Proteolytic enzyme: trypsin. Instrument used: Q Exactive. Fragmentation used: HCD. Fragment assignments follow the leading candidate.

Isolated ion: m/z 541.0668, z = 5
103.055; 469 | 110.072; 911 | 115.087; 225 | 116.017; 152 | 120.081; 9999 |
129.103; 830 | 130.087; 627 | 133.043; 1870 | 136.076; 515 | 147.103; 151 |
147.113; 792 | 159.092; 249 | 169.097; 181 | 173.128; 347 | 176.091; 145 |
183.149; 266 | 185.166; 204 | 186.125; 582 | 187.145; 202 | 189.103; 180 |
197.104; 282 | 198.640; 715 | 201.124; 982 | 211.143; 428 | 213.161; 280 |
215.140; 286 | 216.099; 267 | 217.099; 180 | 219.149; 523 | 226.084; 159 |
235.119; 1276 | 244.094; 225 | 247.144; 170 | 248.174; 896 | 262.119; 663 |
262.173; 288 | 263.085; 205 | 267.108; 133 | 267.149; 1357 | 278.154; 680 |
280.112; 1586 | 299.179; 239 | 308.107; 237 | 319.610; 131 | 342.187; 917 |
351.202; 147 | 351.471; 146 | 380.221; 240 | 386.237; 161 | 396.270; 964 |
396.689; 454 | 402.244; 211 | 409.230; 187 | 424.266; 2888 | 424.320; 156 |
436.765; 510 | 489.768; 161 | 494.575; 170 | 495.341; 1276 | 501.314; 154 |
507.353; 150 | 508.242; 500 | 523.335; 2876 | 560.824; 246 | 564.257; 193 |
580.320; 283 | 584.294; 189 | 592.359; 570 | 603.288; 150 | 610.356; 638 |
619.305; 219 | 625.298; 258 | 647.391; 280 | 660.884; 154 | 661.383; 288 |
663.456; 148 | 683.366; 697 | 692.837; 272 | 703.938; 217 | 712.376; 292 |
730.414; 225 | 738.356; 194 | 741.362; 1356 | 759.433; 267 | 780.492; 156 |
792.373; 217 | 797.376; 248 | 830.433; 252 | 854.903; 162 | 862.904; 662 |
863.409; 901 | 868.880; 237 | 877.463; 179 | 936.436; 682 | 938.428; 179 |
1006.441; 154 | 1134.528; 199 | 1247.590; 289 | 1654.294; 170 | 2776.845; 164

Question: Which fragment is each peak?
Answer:
110.072 imm. H
120.081 imm. F
129.103 y1-H2O
130.087 y1-NH3
133.043 imm. C(cam)
147.113 y1
183.149 internal PL-CO
185.166 internal LV-CO
197.104 b2-NH3
211.143 internal PL
213.161 internal LV
216.099 internal NE-CO
226.084 internal NE-H2O
235.119 internal PH
244.094 internal NE
262.119 internal FN
262.173 b5²⁺
278.154 y2
280.112 internal C(cam)F-CO
308.107 internal C(cam)F
342.187 b6²⁺
396.270 a4
396.689 y6²⁺
424.266 b4
494.575 y12³⁺
495.341 a5
508.242 y4
523.335 b5
683.366 b6
692.837 y11²⁺
741.362 y12²⁺
792.373 y6
797.376 y13-NH3²⁺
830.433 b7
862.904 y14²⁺
863.409 y14²⁺+i
936.436 y15²⁺
1134.528 y9
1247.590 y10

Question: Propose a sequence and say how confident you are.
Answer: GRPLVC(cam)FFNEPHLQVDFHTEMK (confidence 0.99)

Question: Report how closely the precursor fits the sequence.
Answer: We calculate m/z 541.0661, so the error is +1.3 ppm.

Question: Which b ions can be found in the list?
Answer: b4, b5, b6 and b7.

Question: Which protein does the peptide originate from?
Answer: Galectin (A0AA82WNZ0), residues 27 to 48.